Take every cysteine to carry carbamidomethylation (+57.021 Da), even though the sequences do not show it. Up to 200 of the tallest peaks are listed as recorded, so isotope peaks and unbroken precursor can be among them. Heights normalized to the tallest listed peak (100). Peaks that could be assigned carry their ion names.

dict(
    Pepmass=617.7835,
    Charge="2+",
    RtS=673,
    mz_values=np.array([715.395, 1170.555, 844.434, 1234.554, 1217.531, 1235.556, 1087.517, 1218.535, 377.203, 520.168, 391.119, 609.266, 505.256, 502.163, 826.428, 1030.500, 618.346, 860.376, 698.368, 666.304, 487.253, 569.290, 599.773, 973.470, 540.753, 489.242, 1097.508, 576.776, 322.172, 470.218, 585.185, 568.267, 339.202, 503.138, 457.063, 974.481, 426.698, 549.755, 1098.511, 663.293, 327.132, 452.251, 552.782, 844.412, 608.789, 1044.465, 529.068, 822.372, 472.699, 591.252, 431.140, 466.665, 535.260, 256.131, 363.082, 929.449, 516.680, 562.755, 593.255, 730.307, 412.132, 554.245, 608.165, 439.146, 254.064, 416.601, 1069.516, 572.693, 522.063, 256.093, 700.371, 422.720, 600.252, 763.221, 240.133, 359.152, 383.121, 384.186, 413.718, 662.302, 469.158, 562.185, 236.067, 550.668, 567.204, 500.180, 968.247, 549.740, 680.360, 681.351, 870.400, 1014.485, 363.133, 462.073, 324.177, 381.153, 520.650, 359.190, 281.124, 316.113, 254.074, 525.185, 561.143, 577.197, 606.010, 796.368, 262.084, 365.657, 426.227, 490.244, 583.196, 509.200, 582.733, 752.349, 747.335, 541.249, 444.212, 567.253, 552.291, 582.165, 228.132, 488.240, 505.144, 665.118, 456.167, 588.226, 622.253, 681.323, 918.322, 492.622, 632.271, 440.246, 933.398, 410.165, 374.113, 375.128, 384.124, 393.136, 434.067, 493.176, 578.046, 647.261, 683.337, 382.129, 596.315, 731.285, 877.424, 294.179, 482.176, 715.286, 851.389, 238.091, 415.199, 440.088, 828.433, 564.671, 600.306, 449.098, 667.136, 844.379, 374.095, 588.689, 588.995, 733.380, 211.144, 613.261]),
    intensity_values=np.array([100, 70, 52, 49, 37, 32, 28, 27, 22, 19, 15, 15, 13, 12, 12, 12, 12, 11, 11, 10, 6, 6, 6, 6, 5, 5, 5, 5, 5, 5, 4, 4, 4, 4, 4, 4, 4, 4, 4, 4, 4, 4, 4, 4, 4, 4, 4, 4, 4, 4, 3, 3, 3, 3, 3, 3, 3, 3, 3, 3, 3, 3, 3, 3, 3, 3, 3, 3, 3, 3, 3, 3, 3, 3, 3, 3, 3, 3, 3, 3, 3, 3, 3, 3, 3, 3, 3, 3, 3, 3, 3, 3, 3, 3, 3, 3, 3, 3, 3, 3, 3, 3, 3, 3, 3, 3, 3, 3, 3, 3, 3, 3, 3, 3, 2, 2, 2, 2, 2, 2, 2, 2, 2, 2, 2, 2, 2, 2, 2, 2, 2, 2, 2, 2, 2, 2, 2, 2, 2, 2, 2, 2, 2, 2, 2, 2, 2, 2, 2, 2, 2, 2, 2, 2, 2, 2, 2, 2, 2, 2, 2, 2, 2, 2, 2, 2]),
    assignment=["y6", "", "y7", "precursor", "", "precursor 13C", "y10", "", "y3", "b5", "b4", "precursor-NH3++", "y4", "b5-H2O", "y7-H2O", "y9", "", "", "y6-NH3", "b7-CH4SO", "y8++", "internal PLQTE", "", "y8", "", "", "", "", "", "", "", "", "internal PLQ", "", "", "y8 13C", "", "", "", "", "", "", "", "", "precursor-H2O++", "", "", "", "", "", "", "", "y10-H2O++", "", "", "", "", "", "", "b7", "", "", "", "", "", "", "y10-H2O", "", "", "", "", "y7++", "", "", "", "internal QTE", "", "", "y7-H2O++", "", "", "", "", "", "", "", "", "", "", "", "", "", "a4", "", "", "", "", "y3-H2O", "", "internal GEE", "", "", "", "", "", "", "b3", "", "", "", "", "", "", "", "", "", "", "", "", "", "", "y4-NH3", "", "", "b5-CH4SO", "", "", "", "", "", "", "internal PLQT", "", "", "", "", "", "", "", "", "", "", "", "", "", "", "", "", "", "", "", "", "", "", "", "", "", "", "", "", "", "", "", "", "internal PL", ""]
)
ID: M[Oxidation]GGEEPLQTEK
Confidence in the match: 99%
Alternatives: n/a
Theoretical neutral mass: 1233.5547 Da
Precursor mass error: -1.8 ppm
Species: Bos taurus
Neutral mass: 1233.552 Da

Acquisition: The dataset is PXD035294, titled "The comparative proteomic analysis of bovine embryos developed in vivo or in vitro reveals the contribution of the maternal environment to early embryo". The sample comes from Bos taurus. The study compares the proteome of bovine embryos developed in vivo (recovered from superovulated, inseminated donors) with embryos produced in vitro, to assess the maternal contribution to early development. Pools of 4 grade-1 embryos at five stages (4-6 cell, 8-12 cell, morula, compact morula, blastocyst) were analysed by label-free quantitative nanoLC-MS/MS, with 3-4 pools per origin and stage. Protease for the digest: trypsin. Measurements were performed with timsTOF as the instrument.